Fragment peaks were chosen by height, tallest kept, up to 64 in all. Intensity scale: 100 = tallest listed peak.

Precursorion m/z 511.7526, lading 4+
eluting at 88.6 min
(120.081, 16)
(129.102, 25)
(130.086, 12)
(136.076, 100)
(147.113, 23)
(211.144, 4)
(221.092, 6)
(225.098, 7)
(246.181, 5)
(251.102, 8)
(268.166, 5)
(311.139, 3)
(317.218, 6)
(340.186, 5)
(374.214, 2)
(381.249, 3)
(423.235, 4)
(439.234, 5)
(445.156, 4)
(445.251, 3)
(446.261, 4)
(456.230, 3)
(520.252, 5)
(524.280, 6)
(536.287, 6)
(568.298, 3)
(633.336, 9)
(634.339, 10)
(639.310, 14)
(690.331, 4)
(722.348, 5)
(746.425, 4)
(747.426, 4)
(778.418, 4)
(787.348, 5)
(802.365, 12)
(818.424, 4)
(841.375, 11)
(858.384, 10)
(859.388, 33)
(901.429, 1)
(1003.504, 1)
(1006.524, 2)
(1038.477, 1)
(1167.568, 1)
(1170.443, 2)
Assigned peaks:
- y1, 147.11
- y2, 246.18
- y3, 317.22
- y4, 446.26
- y6, 690.33
- y9, 1038.48
- b3, 439.23
- b4, 536.29
- b6, 778.42
- b8, 1006.52
- y1-H2O, 129.10
- y1-NH3, 130.09
- y8-NH3, 858.38
- internal-PL, 211.14
- internal-YG, 221.09
- internal-FY, 311.14
- internal-PLE, 340.19
- internal-DEEA, 445.16
- internal-PLEID, 568.30
- Imm-F, 120.08
- Imm-Y, 136.08
Ranked matches: {"KFYPLEIDYGQDEEAVK": "99%"}
Monoisotopic mass: 2042.9837 Da; Precursor error: -1.2 ppm; Bonds covered: 9 of 16; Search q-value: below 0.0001; Protein: Poly [ADP-ribose] polymerase 1 (PARP1, P09874)

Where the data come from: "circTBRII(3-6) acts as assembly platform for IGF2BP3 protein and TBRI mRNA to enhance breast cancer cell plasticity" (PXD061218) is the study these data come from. Source species: Homo sapiens. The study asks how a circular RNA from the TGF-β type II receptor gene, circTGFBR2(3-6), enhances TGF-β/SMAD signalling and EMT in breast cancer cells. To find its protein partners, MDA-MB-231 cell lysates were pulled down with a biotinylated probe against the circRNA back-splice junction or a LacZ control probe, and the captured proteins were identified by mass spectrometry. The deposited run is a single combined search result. Recorded for this sample: strain: MDA-MB-231; material: cell lysate; extract: RNA pull-down with biotinylated antisense probe, on-bead tryptic digest. Protease used: trypsin. Acquisition details: instrument Orbitrap Exploris 480, fragmentation HCD.